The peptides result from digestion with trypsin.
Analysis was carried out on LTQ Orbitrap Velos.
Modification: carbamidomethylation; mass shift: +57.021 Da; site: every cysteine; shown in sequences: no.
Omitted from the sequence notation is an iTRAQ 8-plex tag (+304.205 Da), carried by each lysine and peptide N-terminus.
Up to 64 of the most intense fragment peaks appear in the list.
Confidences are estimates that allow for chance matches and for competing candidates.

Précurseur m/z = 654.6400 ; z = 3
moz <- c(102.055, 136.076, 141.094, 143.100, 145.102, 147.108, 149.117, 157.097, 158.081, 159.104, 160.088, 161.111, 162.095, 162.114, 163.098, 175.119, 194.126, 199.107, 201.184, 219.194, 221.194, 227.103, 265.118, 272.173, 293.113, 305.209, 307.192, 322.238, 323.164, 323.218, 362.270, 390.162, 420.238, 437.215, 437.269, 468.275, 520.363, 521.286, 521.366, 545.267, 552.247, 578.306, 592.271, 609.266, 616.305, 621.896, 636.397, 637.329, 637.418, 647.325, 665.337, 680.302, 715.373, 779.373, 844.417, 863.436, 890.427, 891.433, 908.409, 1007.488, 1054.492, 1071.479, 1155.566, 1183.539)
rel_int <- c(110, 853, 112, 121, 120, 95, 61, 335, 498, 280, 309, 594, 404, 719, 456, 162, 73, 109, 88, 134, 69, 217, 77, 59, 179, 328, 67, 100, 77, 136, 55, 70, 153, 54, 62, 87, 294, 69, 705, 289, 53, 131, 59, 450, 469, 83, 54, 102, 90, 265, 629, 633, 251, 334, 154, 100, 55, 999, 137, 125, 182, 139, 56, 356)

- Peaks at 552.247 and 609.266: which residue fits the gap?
  The gap equals 57.019 and corresponds to glycine (G), which has a residue mass of 57.021.

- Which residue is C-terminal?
  Arginine (R).

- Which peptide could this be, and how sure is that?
  DTGSPEYQ[Deamidated]VAGM[Oxidation]TER [0.99]

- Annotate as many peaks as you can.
  175.119 y1, 552.247 y4, 609.266 y5, 680.302 y6, 779.373 y7, 908.409 y8, 1071.479 y9, 420.238 b1, 521.286 b2, 578.306 b3, 665.337 b4, 891.433 b6, 1054.492 b7, 1183.539 b8, 545.267 y5-CH4SO, 616.305 y6-CH4SO, 715.373 y7-CH4SO, 844.417 y8-CH4SO, 647.325 b4-H2O, 863.436 a6, 390.162 internal PEY, 102.055 immonium E, 136.076 immonium Y

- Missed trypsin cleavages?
  Count: 0.

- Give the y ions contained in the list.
  y1, y4, y5, y6, y7, y8 and y9.

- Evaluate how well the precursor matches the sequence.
  A theoretical m/z of 654.6403 puts the error at -0.5 ppm.

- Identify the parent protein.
  30S ribosomal protein S15 (PTTT1_LOCUS47461, A0A8J9SE91), residues 18 to 32.